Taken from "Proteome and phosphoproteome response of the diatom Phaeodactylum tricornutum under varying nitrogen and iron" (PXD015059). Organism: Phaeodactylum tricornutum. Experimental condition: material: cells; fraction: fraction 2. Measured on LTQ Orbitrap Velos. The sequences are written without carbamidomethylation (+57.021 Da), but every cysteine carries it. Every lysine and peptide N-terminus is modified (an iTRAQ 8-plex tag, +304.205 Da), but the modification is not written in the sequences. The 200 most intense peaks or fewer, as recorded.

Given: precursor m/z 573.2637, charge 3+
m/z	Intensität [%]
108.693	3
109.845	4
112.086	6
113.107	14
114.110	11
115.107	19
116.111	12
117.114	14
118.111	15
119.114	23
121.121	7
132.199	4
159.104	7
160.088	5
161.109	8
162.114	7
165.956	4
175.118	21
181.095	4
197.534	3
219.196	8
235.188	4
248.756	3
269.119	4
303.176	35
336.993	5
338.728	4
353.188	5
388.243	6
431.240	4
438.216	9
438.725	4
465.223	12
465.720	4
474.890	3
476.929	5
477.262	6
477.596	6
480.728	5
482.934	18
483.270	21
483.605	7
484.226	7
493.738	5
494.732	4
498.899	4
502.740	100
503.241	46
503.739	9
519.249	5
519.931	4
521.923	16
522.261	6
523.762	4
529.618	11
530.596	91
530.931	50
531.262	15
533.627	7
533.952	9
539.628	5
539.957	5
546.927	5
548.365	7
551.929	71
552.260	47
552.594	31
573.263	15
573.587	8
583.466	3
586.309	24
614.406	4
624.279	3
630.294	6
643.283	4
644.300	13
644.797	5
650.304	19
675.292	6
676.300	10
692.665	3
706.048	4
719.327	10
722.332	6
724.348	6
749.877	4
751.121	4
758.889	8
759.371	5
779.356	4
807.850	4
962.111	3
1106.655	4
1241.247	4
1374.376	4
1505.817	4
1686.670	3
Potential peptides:
1) M(+15.99)M(+15.99)DERAESEQR (confident)
Calculated mass: 1716.7714 Da | Error: -1.2 ppm | Bonds covered: 6 of 10 | Measured neutral mass: 1716.769 Da | Order taken from the database: M1-D3, A6-E7, S8-E9
Fragment ions: 175.118 = y1+ | 303.176 = y2+ | 519.249 = y4+ | 719.327 = y6+ | 438.216 = y7++ | 502.740 = y8++ | 493.738 = y8-H2O++ | 650.304 = b3-CH4SO+ | 779.356 = b4-CH4SO+ | 551.929 = precursor-CH4SO+++ | 573.263 = precursor+++ | 112.086 = immonium R-NH3 | 113.107 = tag reporter | 114.110 = tag reporter | 115.107 = tag reporter | 116.111 = tag reporter | 117.114 = tag reporter | 118.111 = tag reporter | 119.114 = tag reporter | 121.121 = tag reporter | 438.725 = y7++ iso1 | 503.241 = y8++ iso1 | 503.739 = y8++ iso2 | 552.260 = precursor-CH4SO+++ iso1 | 552.594 = precursor-CH4SO+++ iso2